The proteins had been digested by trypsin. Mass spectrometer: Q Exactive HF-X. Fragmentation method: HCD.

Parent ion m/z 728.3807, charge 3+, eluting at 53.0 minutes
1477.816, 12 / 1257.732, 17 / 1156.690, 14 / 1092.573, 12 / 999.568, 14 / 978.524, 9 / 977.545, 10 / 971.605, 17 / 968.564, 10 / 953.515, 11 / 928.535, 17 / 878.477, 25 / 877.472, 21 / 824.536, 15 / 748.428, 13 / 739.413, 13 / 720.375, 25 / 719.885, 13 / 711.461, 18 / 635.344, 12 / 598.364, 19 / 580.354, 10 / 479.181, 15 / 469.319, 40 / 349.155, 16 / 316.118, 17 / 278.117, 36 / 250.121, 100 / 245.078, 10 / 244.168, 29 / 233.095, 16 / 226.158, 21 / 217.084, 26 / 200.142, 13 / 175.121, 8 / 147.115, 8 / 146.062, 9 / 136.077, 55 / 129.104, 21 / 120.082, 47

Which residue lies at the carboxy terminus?
Lysine, symbol K.

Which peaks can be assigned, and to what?
147.115: y1, 244.168: y2, 469.319: y4, 598.364: y5, 824.536: y7, 971.605: y8, 1156.690: y10, 1257.732: y11, 1477.816: y13, 739.413: y13(2+), 953.515: y17(2+), 278.117: b2, 349.155: b3, 129.104: y1-18, 226.158: y2-18, 580.354: y5-18, 250.121: a2, 245.078: internal-DE, 316.118: internal-ADE, 120.082: imm. F, 136.077: imm. Y

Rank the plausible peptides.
{"NYADEIGYTGQFLIEPKPK": "almost certain"}
Probable co-eluting peptide: TDFDVELTSAGTAK (2+, m/z 727.86): 217.084: b2, 479.181: b4, 635.344: y7, 748.428: y8, 877.472: y9